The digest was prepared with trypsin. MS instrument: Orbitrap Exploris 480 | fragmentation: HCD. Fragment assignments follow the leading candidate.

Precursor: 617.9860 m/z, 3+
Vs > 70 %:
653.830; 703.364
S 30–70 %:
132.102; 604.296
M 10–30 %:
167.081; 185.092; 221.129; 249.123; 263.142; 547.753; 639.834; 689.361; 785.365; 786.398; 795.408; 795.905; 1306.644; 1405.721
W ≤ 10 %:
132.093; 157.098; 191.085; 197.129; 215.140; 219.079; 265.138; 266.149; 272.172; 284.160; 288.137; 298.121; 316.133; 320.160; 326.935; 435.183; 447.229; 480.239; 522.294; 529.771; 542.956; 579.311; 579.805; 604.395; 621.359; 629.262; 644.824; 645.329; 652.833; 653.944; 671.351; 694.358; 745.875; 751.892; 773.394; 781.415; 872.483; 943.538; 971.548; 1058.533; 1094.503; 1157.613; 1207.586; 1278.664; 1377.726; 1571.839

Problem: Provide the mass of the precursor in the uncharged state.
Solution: The expression (m/z − 1.00728) × 3 evaluates to 1850.936 Da.

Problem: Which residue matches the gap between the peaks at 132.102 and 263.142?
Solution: The separation is 131.040, consistent with methionine (M) at residue mass 131.040.

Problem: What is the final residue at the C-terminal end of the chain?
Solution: Residue: leucine or isoleucine (L/I).

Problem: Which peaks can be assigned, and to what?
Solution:
- 132.102: y1 +L
- 263.142: y2 +M
- 447.229: y4 +PS
- 249.123: b2 +TF
- 320.160: b3 +A
- 435.183: b4 +D
- 629.262: b6 +GH
- 785.365: b7 +R
- 1094.503: b10 +PPD
- 547.753: b10(2+)
- 1207.586: b11 +L
- 604.296: b11(2+)
- 1306.644: b12 +V
- 653.830: b12(2+)
- 1405.721: b13 +V
- 703.364: b13(2+)
- 751.892: b14(2+) +P
- 795.408: b15(2+) +S
- 644.824: b12-H2O(2+)
- 694.358: b13-H2O(2+)
- 786.398: b15-H2O(2+)
- 221.129: a2
- 1278.664: a12
- 1377.726: a13
- 157.098: internal-PS-CO
- 167.081: internal-PS-H2O
- 185.092: internal-PS
- 191.085: internal-SM-CO
- 197.129: internal-VP
- 219.079: internal-SM
- 266.149: internal-VPS-H2O
- 284.160: internal-VPS
- 298.121: internal-PSM-H2O
- 316.133: internal-PSM
- 522.294: internal-PPDLV
- 621.359: internal-PPDLVV
- 795.905: b15(2+) 13C

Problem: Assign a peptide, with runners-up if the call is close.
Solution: TFADGHRPPDLVVPSML [0.99]